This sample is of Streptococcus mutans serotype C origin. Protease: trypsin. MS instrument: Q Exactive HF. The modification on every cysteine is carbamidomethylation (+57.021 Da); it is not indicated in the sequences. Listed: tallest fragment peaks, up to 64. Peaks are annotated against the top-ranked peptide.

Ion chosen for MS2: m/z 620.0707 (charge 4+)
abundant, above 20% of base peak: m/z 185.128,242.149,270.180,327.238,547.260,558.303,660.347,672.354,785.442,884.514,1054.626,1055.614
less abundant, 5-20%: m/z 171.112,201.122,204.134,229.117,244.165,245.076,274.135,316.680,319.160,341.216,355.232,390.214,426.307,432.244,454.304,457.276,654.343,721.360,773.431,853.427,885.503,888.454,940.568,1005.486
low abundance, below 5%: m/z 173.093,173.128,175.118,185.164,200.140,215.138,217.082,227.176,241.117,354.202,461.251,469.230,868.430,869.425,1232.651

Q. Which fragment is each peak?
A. 204.134 (y2 +GK); 390.214 (y3 +W); 461.251 (y4 +A); 558.303 (y5 +P); 721.360 (y6 +Y); 868.430 (y7 +F); 1005.486 (y8 +H); 1232.651 (y10 +KV); 432.244 (b3 +FRQ); 547.260 (b4 +D); 274.135 (b4++); 660.347 (b5 +I); 773.431 (b6 +L); 888.454 (b7 +D)

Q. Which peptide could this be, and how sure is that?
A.
#1 FRQDILDEIDKVHFYPAWGK: almost certain, 99%